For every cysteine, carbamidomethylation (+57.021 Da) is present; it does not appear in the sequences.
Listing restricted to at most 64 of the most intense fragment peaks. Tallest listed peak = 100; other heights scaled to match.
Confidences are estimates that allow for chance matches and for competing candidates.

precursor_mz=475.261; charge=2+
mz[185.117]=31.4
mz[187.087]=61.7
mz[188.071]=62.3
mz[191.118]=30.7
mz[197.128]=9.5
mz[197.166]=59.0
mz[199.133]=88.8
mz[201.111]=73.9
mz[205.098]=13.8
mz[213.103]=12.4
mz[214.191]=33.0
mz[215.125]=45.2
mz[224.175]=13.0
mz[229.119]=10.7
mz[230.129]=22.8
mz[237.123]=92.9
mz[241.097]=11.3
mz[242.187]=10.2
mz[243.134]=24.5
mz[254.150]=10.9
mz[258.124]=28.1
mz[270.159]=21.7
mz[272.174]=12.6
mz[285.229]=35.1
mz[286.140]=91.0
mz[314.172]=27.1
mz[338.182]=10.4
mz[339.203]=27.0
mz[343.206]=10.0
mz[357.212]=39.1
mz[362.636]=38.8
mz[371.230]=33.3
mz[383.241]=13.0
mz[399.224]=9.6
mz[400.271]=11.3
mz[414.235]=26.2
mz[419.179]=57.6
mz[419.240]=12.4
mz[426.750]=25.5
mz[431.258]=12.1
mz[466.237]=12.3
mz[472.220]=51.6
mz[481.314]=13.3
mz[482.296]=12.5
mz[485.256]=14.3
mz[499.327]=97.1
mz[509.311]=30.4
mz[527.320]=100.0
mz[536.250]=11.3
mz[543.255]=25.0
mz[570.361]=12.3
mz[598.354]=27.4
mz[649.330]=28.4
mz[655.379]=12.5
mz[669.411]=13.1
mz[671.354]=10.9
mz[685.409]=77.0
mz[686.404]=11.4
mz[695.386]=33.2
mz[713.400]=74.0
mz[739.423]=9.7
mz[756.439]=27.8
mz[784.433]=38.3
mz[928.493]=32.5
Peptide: KLDGLWAF (0.98)
Molecular formula: C47H68N10O11 | Calculated monoisotopic mass: 948.5069 Da | Neutral mass: 948.507 Da | Order taken from the database: K1-L2
Explained peaks: 237.123: y(2), 242.187: b(2), 357.212: b(3), 414.235: b(4), 527.320: b(5), 713.400: b(6), 784.433: b(7), 224.175: b(2)-18, 339.203: b(3)-18, 509.311: b(5)-18, 695.386: b(6)-18, 214.191: a(2), 499.327: a(5), 756.439: a(7), 286.140: int LDG, 399.224: int LDGL, 472.220: int DGLW

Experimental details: The sample: organism: Escherichia coli prey with Bdellovibrio bacteriovorus predator; strain: B. bacteriovorus HD100 Δbd0875 on E. coli S17-1; material: empty bdelloplasts enriched by Percoll gradient; genotype: predator deletion of bd0875 (MIDAS adhesin). Proteins were digested with trypsin. Instrument and fragmentation method: Q Exactive, HCD.